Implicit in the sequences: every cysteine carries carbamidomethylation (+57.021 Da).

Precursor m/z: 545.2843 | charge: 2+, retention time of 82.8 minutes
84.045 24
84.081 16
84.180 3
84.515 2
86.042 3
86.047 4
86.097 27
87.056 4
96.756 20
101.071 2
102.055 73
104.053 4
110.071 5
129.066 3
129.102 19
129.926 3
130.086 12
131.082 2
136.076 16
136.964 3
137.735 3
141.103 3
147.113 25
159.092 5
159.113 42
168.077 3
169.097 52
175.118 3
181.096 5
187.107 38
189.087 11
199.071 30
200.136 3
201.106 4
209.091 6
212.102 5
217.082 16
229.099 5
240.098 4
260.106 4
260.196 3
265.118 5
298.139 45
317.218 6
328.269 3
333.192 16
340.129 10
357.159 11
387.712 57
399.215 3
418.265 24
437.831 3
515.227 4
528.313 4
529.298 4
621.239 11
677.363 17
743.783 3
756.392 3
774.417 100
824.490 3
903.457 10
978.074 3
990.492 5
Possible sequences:
1) VSEPMQTGIK (confidence 99%)
Mods: none
Molecular formula: C46H80N12O16S
Explained intensity: 80%
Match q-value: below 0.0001
Protein match: ATP synthase subunit alpha (TRIADDRAFT_63713, B3RR48)
Order not shown by the fragments: M5-Q6
Annotated peaks:
mz,ion
84.045,immonium E-H2O
84.081,immonium K-NH3
86.097,immonium L/I
101.071,immonium Q
102.055,immonium E
104.053,immonium M
129.102,y1-H2O
130.086,y1-NH3
147.113,y1
159.113,a2
169.097,b2-H2O
187.107,b2
189.087,internal SE-CO
199.071,internal SE-H2O
201.106,internal PM-CO
217.082,internal SE
229.099,internal PM
260.106,internal MQ
260.196,y2
298.139,b3-H2O
317.218,y3
357.159,internal PMQ
387.712,y7++
418.265,y4
515.227,internal PMQTG
528.313,y5-H2O
529.298,y5-NH3
677.363,y6
774.417,y7
903.457,y8
990.492,y9

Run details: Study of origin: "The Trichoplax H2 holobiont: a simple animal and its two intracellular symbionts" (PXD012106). The sample is from Trichoplax sp. H2. Experimental condition: material: whole animals. Proteolytic enzyme: trypsin. Data were collected with HCD fragmentation on Q Exactive.